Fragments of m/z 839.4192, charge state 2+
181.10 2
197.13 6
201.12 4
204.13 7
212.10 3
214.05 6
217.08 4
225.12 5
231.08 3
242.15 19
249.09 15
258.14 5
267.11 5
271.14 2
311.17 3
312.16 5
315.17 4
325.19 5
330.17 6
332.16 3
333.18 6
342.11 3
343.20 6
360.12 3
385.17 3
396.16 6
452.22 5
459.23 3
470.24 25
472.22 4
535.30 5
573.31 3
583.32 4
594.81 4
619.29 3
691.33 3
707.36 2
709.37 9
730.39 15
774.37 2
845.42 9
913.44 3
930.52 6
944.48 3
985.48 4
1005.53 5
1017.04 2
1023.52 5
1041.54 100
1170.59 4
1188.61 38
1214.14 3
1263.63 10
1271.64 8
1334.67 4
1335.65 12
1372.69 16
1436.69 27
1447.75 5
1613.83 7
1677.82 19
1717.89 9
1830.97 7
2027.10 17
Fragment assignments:
- 197.13: internal-PV
- 204.13: y2
- 225.12: b2-NH3
- 231.08: internal-TM(+15.99)-H2O
- 242.15: b2
- 249.09: internal-TM(+15.99)
- 267.11: internal-HE
- 312.16: internal-PVD
- 315.17: y3-H2O
- 325.19: b3-H2O
- 333.18: y3
- 343.20: b3
- 396.16: internal-TM(+15.99)F
- 452.22: y4-H2O
- 459.23: internal-FPVD
- 470.24: y4
- 472.22: b4-H2O
- 573.31: b5-CH4SO
- 583.32: y5
- 594.81: y10++
- 619.29: b5-H2O
- 709.37: internal-PVDFIH
- 730.39: y6
- 845.42: y7
- 944.48: y8
- 1023.52: y9-H2O
- 1041.54: y9
- 1170.59: y10-H2O
- 1188.61: y10
- 1271.64: y11-CH4SO
- 1335.65: y11
- 1372.69: y12-CH4SO
- 1436.69: y12
- 1677.82: prec
Peptide call: LQTM(+15.99)FPVDFIHEGK, near certain, 99%
Modified residues: oxidation on M4
Calculated mass: 1676.8232 Da
Intensity explained: 74%
Bond coverage: 11 of 13
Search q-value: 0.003
Organism: Saccharomyces cerevisiae
Neutral mass: 1676.824 Da
Termini: one end was not made by the enzyme

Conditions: Organism: Saccharomyces cerevisiae. The sample: material: affinity pull-down eluate. Digestion was done with trypsin. Mass spectrometer: Orbitrap Fusion Lumos. Multiply charged fragments may be listed at their singly charged m/z, since the data were charge-deconvoluted.